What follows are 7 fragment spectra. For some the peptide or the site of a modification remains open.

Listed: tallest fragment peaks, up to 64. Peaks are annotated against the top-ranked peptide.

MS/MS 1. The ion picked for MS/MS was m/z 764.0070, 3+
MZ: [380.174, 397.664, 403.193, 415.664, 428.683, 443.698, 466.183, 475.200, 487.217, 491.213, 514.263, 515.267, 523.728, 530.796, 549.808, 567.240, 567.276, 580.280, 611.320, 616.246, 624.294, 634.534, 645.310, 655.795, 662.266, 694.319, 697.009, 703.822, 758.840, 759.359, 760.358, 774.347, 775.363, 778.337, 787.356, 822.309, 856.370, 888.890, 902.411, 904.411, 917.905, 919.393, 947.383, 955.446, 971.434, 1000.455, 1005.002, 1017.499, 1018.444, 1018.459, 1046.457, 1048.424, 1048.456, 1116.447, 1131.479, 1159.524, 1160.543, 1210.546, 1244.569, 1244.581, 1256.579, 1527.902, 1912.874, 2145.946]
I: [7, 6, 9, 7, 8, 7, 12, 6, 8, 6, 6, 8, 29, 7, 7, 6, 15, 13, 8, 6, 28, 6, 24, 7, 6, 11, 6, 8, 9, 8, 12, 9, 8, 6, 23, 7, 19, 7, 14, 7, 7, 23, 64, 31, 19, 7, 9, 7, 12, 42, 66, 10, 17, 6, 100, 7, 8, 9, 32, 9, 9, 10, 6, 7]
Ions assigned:
514.263	y4+
645.310	y5+ +M
774.347	y6+ +E
902.411	y7+ +Q
1131.479	y9+ +N(+0.98)N
1244.569	y10+ +I
624.294	b5+
787.356	b6+ +Y
947.383	b7+ +C(+57.02)
1046.457	b8+ +V
523.728	b8++
1159.524	b9+ +I
580.280	b9++
758.840	b12++ +N(+0.98)NQ
888.890	b14++ +EM
1000.455	y16-NH3++
759.359	a6+
919.393	a7+
1018.459	a8+
Best match: SWHNVYC(+57.02)VIN(+0.98)NQEMGFYK
P(correct): 55%
Competing matches: SWHNVYC(+57.02)VINN(+0.98)QEMGFYK [40%]
These differ only in where the modification sits.

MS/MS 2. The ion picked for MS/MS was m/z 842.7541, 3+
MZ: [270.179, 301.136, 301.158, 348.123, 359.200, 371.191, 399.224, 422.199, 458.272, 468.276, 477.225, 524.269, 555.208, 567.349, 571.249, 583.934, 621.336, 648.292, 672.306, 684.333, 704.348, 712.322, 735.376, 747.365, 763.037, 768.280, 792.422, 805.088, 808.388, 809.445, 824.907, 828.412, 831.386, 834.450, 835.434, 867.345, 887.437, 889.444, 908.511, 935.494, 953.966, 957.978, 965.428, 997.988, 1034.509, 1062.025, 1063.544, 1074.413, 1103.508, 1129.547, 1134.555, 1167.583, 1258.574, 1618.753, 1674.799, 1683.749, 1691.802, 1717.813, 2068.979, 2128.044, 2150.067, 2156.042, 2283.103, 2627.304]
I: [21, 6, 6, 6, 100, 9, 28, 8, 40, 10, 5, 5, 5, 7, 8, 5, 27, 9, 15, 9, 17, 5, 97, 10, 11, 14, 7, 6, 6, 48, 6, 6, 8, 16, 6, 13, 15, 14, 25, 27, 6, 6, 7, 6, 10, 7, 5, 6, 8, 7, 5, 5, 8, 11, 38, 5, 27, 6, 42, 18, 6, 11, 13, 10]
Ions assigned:
359.200	y3+ +PSR
458.272	y4+ +V
621.336	y5+ +Y
735.376	y6+ +N
834.450	y7+ +V
935.494	y8+ +T
1063.544	y9+ +Q
704.348	y13++
1618.753	y15+ +D(-18.01)N
1717.813	y16+ +V
2128.044	y20+
270.179	b3+ +GLV
399.224	b4+ +E
809.445	b8+
908.511	b9+ +V
2068.979	b20+
1674.799	b17-H2O+
2150.067	b21-H2O+
Best match: GLVEPVDVVD(-18.01)NADGTQTVNYVPSR
P(correct): 55%
Competing matches: GLVEPVDVVDNADGT(-18.01)QTVNYVPSR [15%]; GLVEPVDVVDNAD(-18.01)GTQTVNYVPSR [15%]
These differ only in where the modification sits.

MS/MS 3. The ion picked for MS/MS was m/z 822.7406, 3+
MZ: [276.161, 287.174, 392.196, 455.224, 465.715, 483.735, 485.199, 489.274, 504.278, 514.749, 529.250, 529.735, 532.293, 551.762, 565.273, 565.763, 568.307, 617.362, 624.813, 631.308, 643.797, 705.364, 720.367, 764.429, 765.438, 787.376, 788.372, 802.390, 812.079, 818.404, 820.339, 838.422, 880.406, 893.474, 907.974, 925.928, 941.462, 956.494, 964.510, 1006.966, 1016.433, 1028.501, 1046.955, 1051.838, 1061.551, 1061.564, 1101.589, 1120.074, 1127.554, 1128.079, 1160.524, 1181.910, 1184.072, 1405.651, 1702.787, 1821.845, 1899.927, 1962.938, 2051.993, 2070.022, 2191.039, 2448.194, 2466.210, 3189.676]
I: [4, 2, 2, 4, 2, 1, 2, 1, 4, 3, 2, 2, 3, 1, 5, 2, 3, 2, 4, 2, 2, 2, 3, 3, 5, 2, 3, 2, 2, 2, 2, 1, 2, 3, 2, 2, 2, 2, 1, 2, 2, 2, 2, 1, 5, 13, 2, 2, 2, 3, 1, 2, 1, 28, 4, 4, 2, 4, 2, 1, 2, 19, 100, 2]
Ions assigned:
504.278	y4+
617.362	y5+ +I
764.429	y6+ +F
893.474	y7+ +E
964.510	y8+ +A
1061.564	y9+ +P
1127.554	y20++
455.224	b5+
568.307	b6+ +L
705.364	b7+ +H
1028.501	b10+ +EGH
514.749	b10++
565.273	b11++ +T
1405.651	b13+ +FE
787.376	b15++ +PA
1702.787	b16+ +E
1962.938	b18+ +FI
2191.039	b20+ +ID
2051.993	y18-NH3+
2466.210	p+
489.274	FIID internal
Best match: (+26.02)-VSGQGLHEGHTFEPAEFIIDTR
P(correct): 75%
Competing matches: another sequence or form [25%]

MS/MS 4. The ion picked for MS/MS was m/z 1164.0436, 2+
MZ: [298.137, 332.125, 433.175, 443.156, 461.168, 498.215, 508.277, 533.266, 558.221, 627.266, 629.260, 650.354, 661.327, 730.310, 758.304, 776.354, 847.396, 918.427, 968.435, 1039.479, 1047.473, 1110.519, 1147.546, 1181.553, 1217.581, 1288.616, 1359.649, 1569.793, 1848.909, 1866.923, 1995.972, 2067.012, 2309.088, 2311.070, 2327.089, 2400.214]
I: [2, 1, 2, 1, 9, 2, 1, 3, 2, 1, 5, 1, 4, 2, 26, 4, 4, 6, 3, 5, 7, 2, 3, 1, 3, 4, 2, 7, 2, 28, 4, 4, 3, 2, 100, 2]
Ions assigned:
533.266	y4+
661.327	y6+ +GA
776.354	y7+ +N(+0.98)
847.396	y8+ +A
918.427	y9+ +A
1047.473	y10+ +E
1217.581	y12+ +AV
1288.616	y13+ +A
1359.649	y14+ +A
1569.793	y16+ +PL
1866.923	y19+ +PAE
1995.972	y20+ +E
2067.012	y21+ +A
332.125	b3+ +MEA
461.168	b4+ +E
558.221	b5+ +P
629.260	b6+ +A
758.304	b7+ +E
968.435	b9+ +PL
1039.479	b10+ +A
1110.519	b11+ +A
1181.553	b12+ +A
1848.909	y19-H2O+
443.156	b4-H2O+
433.175	a4+
730.310	a7+
2327.089	p+
508.277	PAEPL internal
Best match: MEAEPAEPLAAAVEAAN(+0.98)GAEQTR
P(correct): 99%

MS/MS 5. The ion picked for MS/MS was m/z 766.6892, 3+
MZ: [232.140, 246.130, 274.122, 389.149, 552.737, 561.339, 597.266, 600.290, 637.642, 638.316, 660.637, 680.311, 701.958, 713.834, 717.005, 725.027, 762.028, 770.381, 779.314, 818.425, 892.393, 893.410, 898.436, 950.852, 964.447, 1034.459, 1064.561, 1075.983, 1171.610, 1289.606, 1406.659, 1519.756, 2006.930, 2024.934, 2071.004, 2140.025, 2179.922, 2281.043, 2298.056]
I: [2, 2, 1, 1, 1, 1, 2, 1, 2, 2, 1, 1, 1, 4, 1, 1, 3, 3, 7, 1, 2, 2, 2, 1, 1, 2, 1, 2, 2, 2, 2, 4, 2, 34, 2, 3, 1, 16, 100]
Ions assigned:
232.140	y2+ +GR
779.314	y7+
892.393	y8+ +I
1289.606	y11+ +FLH
713.834	y12++ +H
770.381	y13++ +L
898.436	y15++ +QQ
2024.934	y17+ +N(+0.98)N
274.122	b2+ +C(+57.02)L
389.149	b3+ +N(+0.98)
1406.659	b11+
1519.756	b12+ +I
2006.930	y17-H2O+
2298.056	p+
Best match: C(+57.02)LN(+0.98)NQQLHFLHIGSC(+57.02)QDGR
P(correct): 95%

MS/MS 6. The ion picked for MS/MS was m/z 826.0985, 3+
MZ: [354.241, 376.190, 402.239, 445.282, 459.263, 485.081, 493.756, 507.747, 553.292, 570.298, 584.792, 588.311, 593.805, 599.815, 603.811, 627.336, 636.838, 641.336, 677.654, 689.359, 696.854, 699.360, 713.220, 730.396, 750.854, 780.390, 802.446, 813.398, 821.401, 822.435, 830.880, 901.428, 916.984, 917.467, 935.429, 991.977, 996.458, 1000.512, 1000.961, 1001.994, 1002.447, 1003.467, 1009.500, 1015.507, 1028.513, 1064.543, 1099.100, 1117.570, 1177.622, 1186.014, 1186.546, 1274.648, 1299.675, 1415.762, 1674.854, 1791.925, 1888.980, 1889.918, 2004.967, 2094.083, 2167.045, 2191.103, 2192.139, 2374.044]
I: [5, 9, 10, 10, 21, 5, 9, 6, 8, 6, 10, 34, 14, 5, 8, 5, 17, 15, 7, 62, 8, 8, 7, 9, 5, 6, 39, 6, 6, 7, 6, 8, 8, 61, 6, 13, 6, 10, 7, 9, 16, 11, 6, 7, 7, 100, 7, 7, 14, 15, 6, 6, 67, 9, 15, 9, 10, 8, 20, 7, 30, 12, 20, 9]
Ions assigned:
402.239	y3+ +NLR
459.263	y4+ +G
588.311	y5+ +E
689.359	y6+ +T
802.446	y7+ +I
917.467	y8+ +D
1064.543	y9+ +F
1177.622	y10+ +I
2094.083	y19+
2191.103	y20+ +P
1000.512	b10+
593.805	b12++ +AN(+0.98)
1299.675	b13+ +I
1674.854	b16+ +IFD
1888.980	b18+ +IT
1009.500	b19++ +E
570.298	y5-H2O+
636.838	y11-H2O++
584.792	b12-H2O++
641.336	b13-H2O++
376.190	IFD internal
Best match: AITPPHPASQAN(+0.98)IIFDITEGNLR
P(correct): 90%
Competing matches: AITPPHPASQ(+0.98)ANIIFDITEGNLR [5%]
These differ only in where the modification sits.

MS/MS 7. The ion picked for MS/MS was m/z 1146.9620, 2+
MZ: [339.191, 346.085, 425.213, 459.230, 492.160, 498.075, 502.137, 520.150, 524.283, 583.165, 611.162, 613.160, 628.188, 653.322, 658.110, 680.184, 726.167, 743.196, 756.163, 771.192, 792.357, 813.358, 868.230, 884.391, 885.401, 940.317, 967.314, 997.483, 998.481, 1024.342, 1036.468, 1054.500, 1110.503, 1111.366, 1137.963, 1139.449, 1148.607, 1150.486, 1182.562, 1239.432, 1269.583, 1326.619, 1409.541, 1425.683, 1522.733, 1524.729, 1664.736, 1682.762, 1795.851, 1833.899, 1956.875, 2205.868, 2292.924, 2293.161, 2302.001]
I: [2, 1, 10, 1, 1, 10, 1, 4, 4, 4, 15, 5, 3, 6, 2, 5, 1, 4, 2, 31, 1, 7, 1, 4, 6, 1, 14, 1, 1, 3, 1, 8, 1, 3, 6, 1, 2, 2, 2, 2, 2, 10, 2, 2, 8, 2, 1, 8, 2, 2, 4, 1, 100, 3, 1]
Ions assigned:
425.213	y3+ +SYR
524.283	y4+ +V
653.322	y5+ +E
813.358	y6+ +C(+57.02)
884.391	y7+ +A
997.483	y8+ +L
1054.500	y9+ +G
1182.562	y10+ +Q
1269.583	y11+ +S
1326.619	y12+ +G
1425.683	y13+ +V
1522.733	y14+ +P
1682.762	y15+ +C(+57.02)
1795.851	y16+ +I
498.075	b3+ +C(+119.00)DC(+57.02)
611.162	b4+ +I
771.192	b5+ +C(+57.02)
868.230	b6+ +P
967.314	b7+ +V
1024.342	b8+ +G
1111.366	b9+ +S
1239.432	b10+ +Q
1409.541	b12+ +GL
1036.468	y9-H2O+
1664.736	y15-H2O+
583.165	a4+
743.196	a5+
1137.963	p-H2O++
2292.924	p+
998.481	y8+ isotope
Best match: C(+119.00)DC(+57.02)IC(+57.02)PVGSQGLAC(+57.02)EVSYR
P(correct): 90%

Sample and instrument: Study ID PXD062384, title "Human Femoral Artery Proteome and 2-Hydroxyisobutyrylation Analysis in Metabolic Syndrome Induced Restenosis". Species: Homo sapiens. The digestion used trypsin. These spectra were measured on timsTOF Pro. Fragments with a clear isotope pattern were recalculated as singly charged ions.